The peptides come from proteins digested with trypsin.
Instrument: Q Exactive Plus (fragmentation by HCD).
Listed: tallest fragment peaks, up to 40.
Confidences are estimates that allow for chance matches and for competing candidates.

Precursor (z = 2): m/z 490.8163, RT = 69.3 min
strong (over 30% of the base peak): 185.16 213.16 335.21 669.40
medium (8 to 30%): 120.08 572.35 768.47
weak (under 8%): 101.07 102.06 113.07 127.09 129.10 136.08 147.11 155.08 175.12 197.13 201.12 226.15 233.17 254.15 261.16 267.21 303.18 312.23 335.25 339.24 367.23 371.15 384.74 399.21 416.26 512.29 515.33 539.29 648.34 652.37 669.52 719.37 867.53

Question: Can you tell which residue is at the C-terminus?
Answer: Arginine (R).

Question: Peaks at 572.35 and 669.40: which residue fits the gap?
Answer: Gap: 97.05 | Match: proline (P) | Residue mass: 97.05

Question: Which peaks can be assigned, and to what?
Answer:
y7: 669.40
b2: 213.16
a2: 185.16
y7++: 335.21
y8: 768.47
y6: 572.35
y4: 416.26
internal VPG: 254.15
y1: 175.12
y8++: 384.74
internal PG: 155.08
b3: 312.23
y3: 303.18
y7-NH3: 652.37
y5: 515.33
internal VP: 197.13
internal PGVI: 367.23
internal PG-CO: 127.09

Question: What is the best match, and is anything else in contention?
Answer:
* IVVPGVIGAR: near certain

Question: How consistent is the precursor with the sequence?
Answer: Theoretical m/z = 490.8162, thus error = +0.2 ppm.

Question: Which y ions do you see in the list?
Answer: y1, y3, y4, y5, y6, y7 and y8.